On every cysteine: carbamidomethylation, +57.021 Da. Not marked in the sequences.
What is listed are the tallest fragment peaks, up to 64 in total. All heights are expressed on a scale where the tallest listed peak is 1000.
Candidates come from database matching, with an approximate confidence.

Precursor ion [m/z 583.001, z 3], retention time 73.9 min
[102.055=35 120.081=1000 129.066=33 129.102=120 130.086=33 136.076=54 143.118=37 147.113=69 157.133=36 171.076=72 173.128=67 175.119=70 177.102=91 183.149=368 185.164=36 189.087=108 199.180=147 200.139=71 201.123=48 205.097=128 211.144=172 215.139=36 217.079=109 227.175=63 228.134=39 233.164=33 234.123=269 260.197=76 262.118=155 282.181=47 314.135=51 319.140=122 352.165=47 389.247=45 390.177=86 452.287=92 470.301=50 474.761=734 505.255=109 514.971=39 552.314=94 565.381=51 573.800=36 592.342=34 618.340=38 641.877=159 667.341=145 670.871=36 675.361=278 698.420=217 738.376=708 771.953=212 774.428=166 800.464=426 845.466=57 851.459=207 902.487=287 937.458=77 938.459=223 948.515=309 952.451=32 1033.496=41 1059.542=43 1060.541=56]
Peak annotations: {"147.113": "y1", "260.197": "y2", "592.342": "y10++", "641.877": "y11++", "698.420": "y12++", "771.953": "y13++", "514.971": "y13+++", "800.464": "y14++", "205.097": "b2", "352.165": "b3", "129.102": "y1-H2O", "130.086": "y1-NH3", "670.871": "b12-H2O++", "177.102": "a2", "102.055": "immonium E", "120.081": "immonium F"}
Candidate: FGFIVRPDANKLEIK
Conf.: secure
Theoretical neutral mass: 1745.9828 Da
Organism: Bacteroides intestinalis
Measured neutral mass: 1745.981 Da
Likely also present: NFGAVGIGLCR, 2+, precursor 582.30. Ions: y1 175.119, b2 262.118, b3 319.140, b4 390.177, y4 505.255, y5 618.340, y6 675.361, y7 774.428, y8 845.466, y9 902.487

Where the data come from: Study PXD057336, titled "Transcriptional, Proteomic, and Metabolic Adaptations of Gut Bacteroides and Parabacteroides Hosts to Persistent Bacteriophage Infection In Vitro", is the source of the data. Proteins were proteolysed with trypsin. The mass spectrometer used was Orbitrap Exploris 480, with HCD as the fragmentation method.